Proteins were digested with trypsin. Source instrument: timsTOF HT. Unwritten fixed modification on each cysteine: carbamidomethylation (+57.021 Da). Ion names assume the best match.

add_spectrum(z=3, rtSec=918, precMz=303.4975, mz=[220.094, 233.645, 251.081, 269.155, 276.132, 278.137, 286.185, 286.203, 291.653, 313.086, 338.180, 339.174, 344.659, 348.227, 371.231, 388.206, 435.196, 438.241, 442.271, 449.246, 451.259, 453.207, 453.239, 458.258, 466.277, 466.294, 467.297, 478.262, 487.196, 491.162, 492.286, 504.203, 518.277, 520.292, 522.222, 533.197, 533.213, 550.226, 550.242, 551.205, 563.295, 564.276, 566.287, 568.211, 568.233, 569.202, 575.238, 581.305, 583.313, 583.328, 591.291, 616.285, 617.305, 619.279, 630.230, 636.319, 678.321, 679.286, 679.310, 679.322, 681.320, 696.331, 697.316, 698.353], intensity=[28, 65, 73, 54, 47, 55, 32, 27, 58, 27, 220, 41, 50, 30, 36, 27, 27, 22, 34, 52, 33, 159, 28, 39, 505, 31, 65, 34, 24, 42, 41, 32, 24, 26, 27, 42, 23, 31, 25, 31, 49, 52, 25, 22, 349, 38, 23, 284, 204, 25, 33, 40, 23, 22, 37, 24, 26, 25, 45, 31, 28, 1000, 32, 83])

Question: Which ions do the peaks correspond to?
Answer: 466.277 -> y3 +YRK, 233.645 -> y3^2+, 581.305 -> y4 +D, 696.331 -> y5 +D, 286.185 -> y2-17, 449.246 -> y3-17, 563.295 -> y4-18, 564.276 -> y4-17, 678.321 -> y5-18, 679.310 -> y5-17, 435.196 -> internal-DYR, 550.226 -> internal-DDYR

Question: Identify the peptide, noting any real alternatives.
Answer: VIDDYRK
How sure: 0.85

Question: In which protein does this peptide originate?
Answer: Tubulin-like protein CetZ (NEF87_000710, A0ABY6HLN7), residues 412 to 418.

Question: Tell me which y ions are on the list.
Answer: y3, y4 and y5.

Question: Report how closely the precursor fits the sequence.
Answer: m/z calculated: 303.4994. Resulting error: -6.2 ppm.

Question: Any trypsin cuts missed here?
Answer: No cut occurred after R6, so the count is 1.